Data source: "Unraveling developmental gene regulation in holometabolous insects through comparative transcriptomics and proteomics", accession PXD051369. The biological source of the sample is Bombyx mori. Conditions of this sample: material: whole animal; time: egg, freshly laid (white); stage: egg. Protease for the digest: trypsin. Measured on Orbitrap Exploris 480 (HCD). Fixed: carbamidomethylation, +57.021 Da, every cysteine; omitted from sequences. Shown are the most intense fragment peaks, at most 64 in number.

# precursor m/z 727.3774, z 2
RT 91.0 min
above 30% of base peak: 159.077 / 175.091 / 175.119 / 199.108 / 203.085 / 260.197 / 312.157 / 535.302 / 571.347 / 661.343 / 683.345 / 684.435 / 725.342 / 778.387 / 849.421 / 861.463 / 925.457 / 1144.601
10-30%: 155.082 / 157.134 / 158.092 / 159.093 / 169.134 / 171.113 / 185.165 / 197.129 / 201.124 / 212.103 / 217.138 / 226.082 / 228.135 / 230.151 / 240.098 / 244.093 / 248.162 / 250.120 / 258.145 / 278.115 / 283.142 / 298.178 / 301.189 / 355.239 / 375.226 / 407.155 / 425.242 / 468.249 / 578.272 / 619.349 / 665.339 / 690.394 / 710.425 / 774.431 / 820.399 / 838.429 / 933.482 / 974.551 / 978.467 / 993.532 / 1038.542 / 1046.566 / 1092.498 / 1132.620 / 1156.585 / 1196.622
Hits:
1. TGVGTLSIFGAM[+15.9949]QR - confident, 99%
Modifications: oxidation on M12
Chemical formula: C62H104N18O20S
Precursor error: +0.5 ppm
Share of listed intensity explained: 26%
Bond coverage: 8 of 13
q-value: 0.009
Measured neutral mass: 1452.740 Da
Order not shown by the fragments: T1-G2, G4-T5, G10-Q13
What each peak is:
175.119 y1
578.272 y5
725.342 y6
838.429 y7
925.457 y8
1038.542 y9
1196.622 y11
159.077 b2
258.145 b3
158.092 y1-NH3
661.343 y6-CH4SO
774.431 y7-CH4SO
861.463 y8-CH4SO
1132.620 y11-CH4SO
230.151 a3
Probable co-eluting peptide: AMLSGPGQFAENEANEVNFR (3+), giving b2 203.085, y4 535.302, y6 778.387, y7 849.421, y8 978.467